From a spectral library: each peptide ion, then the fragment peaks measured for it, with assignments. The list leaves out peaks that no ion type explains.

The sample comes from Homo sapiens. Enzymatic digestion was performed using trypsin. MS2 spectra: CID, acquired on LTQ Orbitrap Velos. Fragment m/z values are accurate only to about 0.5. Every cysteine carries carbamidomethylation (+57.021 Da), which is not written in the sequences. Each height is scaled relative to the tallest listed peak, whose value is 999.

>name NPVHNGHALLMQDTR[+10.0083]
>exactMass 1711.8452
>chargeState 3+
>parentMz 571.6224
mass, Int., label
286.1, 999, y2+
378.9, 312, b7++
527.3, 810, b10++
529.2, 457, y4+
544.3, 265, b5-H2O+
633.4, 216, y11++
660.2, 974, y5+
661.3, 317, y5+ isotope
701.7, 850, y12++
714.5, 834, b13++
773.4, 630, y6+
774.3, 322, y6+ isotope
886.4, 310, y7+
940.4, 249, b9+
957.4, 211, y8+
Confidence: 99%

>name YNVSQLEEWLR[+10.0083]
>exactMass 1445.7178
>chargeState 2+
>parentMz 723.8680
mass, Int., label
278.1, 337, b2+
298.3, 86, y2+
377.2, 122, b3+
464.3, 74, b4+
484.2, 335, y3+
592.3, 77, b5+
595.2, 99, y4-H2O+
613.2, 464, y4+
614.2, 152, y4+ isotope
742.4, 708, y5+
743.3, 189, y5+ isotope
817.3, 78, b7-NH3+
834.4, 188, b7+
855.4, 679, y6+
856.4, 291, y6+ isotope
946.4, 83, b8-NH3+
963.4, 102, b8+
966.5, 146, y7-NH3+
983.4, 352, y7+
984.6, 156, y7+ isotope
1070.4, 999, y8+
1071.4, 386, y8+ isotope
1169.5, 306, y9+
1170.5, 202, y9+ isotope
Confidence: 99%

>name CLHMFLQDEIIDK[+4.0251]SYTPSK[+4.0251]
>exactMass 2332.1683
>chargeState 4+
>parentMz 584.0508
mass, Int., label
335.3, 79, y3+
401.7, 123, b6++
409.9, 158, y7++
436.3, 61, y4+
465.9, 145, b7++
467.5, 114, y8++
523.5, 390, b8++ or y9++
542.2, 153, b4+
549.1, 298, y14+++
599.5, 104, y5+
644.5, 220, b10++
667.0, 549, b16+++
686.3, 195, y6+
689.3, 521, b5+
690.3, 166, b5+ isotope
701.0, 160, b11++
702.2, 999, y12++
749.4, 73, b12-H2O++
766.6, 536, y13++
802.3, 357, b6+
803.3, 214, b6+ isotope
933.4, 80, y8+
Confidence: 99%

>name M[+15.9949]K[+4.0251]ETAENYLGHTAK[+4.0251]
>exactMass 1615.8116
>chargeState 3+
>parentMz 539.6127
mass, Int., label
323.3, 295, y3+
412.8, 207, b7++
454.3, 313, y8++
460.1, 268, y4+
499.3, 513, y5-H2O+
581.3, 217, b5+
630.3, 999, y6+
631.3, 505, y6+ isotope
669.4, 344, y12++
710.3, 252, b6+
711.4, 145, b6+ isotope
793.4, 316, y7+
794.5, 172, y7+ isotope
824.3, 470, b7+
825.4, 201, b7+ isotope
907.5, 140, y8+
987.3, 194, b8+
Confidence: 99%

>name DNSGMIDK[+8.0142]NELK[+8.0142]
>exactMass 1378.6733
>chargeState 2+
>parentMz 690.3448
mass, Int., label
630.4, 213, y5-NH3+
632.9, 999, y11++
647.5, 681, y5+
762.4, 832, y6+
763.5, 226, y6+ isotope
875.4, 791, y7+
876.4, 286, y7+ isotope
1112.4, 297, b10+
Confidence: 99%

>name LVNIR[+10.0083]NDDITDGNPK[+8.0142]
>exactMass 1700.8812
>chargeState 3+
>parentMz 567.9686
mass, Int., label
185.2, 55, a2+
213.2, 66, b2+
476.2, 89, b8++
532.3, 119, b9++
538.3, 178, y5+
632.0, 102, y11++
639.3, 435, y6+
688.5, 119, y12++
736.4, 231, y13-H2O++
745.5, 999, y13++
795.1, 67, y14++
950.4, 81, b8+
951.4, 61, b8+ isotope
Confidence: 99%